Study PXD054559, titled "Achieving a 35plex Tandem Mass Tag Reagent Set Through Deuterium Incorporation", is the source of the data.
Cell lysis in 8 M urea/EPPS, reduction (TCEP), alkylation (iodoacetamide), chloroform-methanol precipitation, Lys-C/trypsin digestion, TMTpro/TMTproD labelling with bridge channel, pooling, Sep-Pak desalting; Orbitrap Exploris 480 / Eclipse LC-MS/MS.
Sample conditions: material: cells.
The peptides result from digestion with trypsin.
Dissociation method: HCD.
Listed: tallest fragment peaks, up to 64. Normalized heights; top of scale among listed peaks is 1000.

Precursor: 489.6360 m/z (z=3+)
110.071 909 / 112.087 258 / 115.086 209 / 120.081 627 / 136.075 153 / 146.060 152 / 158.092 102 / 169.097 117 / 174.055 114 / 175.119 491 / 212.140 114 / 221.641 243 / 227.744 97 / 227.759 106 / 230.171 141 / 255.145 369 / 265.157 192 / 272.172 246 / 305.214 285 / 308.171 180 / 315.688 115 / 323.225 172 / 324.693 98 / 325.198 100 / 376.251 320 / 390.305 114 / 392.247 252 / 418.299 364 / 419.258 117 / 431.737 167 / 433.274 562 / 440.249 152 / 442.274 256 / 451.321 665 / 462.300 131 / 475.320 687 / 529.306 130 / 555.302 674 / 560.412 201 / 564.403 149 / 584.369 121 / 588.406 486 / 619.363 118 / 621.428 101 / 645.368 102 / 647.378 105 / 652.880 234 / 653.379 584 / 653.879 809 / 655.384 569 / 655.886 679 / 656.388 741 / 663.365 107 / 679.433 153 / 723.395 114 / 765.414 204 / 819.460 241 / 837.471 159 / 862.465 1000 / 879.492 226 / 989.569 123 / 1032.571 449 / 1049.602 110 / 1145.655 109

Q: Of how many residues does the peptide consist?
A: It has 10 residues.

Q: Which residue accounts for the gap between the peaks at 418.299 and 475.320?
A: The observed gap, 57.021, agrees with the residue mass of glycine (G), 57.021.

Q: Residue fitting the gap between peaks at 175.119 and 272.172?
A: Difference 97.053, in line with proline (P) (residue mass 97.053).

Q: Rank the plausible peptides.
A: {"(tmtpro)-LGLPARPWPR": "almost certain, 99%"}

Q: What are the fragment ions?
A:
ion	m/z
R-NH3 immonium	112.087
y1-NH3	158.092
y1	175.119
y2-NH3	255.145
y2	272.172
intact tag	305.214
int(PAR)	325.198
a1	390.305
b1	418.299
y7-NH3++	431.737
y7++	440.249
b2	475.320
y4	555.302
a3	560.412
b3	588.406
y6-NH3	765.414
y7-NH3	862.465
y7	879.492
y9-NH3	1032.571
y9	1049.602

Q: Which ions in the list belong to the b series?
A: b1, b2 and b3.